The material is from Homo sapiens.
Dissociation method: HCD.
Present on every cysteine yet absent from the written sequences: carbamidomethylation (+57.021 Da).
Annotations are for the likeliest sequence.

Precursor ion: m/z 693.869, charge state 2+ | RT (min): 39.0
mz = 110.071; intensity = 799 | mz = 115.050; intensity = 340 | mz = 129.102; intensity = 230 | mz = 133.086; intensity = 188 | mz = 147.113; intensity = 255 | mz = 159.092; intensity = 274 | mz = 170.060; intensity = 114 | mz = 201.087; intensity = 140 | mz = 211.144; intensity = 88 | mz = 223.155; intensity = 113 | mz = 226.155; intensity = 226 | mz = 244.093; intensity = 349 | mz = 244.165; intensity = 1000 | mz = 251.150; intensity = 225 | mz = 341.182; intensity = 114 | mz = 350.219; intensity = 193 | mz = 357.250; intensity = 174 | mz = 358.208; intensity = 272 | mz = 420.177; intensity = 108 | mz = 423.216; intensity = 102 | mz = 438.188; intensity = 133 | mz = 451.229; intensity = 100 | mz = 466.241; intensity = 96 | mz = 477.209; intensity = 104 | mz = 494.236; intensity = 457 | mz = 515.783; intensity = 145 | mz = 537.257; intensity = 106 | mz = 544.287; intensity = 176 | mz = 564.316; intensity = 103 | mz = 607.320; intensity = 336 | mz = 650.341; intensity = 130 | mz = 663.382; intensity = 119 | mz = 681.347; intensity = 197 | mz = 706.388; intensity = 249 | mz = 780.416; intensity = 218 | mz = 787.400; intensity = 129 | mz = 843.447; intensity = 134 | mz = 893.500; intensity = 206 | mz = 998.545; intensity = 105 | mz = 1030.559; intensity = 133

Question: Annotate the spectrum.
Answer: 147.113 = y1, 244.165 = y2, 358.208 = y3, 544.287 = y4, 681.347 = y5, 780.416 = y6, 893.500 = y7, 1030.559 = y8, 515.783 = y8(2+), 115.050 = b1, 244.093 = b2, 494.236 = b4, 607.320 = b5, 706.388 = b6, 843.447 = b7, 129.102 = y1-H2O, 226.155 = y2-H2O, 466.241 = a4, 223.155 = LH-CO internal, 251.150 = LH internal, 350.219 = HLV internal, 423.216 = VHW internal, 438.188 = HWN internal, 537.257 = VHWN internal, 110.071 = H immonium, 159.092 = W immonium

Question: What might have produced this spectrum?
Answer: (+43.01)-AELHLVHWNPK, probability 99%